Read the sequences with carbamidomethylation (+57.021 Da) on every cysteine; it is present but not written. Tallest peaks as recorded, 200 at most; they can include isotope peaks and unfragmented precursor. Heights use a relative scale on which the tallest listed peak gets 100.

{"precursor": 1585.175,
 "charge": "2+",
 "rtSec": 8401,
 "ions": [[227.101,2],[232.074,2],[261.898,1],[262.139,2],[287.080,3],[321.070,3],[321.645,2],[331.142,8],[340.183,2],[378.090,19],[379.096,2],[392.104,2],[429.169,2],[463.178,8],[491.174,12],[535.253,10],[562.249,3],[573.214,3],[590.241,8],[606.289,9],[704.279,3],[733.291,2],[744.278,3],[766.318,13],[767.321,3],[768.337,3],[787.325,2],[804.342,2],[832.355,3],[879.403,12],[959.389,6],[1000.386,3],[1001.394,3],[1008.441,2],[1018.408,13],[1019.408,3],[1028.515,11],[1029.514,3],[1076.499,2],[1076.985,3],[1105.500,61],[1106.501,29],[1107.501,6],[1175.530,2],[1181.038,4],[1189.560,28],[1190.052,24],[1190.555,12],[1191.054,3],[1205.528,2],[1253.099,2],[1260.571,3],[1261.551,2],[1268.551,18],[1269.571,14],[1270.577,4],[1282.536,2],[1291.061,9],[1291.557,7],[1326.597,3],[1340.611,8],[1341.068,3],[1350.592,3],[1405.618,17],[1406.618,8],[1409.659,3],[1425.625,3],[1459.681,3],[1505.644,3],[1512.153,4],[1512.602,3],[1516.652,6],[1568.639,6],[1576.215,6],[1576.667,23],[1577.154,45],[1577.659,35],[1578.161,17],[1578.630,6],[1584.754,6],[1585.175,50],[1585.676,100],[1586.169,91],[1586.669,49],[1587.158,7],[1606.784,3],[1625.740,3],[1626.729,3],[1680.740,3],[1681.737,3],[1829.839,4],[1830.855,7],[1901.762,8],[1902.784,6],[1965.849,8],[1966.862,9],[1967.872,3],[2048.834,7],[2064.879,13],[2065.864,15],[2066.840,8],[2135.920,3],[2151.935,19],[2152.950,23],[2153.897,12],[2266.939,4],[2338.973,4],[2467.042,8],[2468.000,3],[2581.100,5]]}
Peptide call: CCGLVNGAADWGNNFQHYPELCACLDK
Estimated probability: 0.99
Molecular formula: C134H197N39O43S4
Share of listed intensity explained: 63%
Cleavages seen: 19 of 26
Protein match: Tetraspanin-8 (TSPAN8, P19075)
Neutral mass: 3168.335 Da
Identified fragments:
ion	m/z
y2+	262.139
y4+	535.253
y5+	606.289
y6+	766.318
y7+	879.403
y8+	1008.441
y9+	1105.500
y10+	1268.551
y11+	1405.618
y13+	1680.740
y16+	1965.849
y17+	2151.935
y18+	2266.939
b2+	321.070
b3+	378.090
b4+	491.174
b5+	590.241
b6+	704.279
b8+	832.355
b10+	1018.408
b17+	1901.762
b18+	2064.879
b22++	1282.536
y12-NH3+	1516.652
b7-NH3+	744.278
b10-H2O+	1000.386
b10-NH3+	1001.394
a4+	463.178
a5+	562.249
a8+	804.342
p-NH3++	1576.667
p++	1585.175
internal PE	227.101
internal CA	232.074
internal CGL	331.142
internal PEL	340.183
internal CAC	392.104
b3+ isotope	379.096
y6+ isotope	767.321
b10+ isotope	1019.408
y9+ isotope	1106.501
y9+ 2nd isotope	1107.501
y11+ isotope	1406.618
p++ isotope	1585.676
p++ 2nd isotope	1586.169
p++ 3rd isotope	1586.669
y13+ isotope	1681.737
y16+ isotope	1966.862
y16+ 2nd isotope	1967.872
y17+ isotope	2152.950

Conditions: The sample was sourced from Homo sapiens. Digestion enzyme: trypsin. Fragmentation technique: HCD.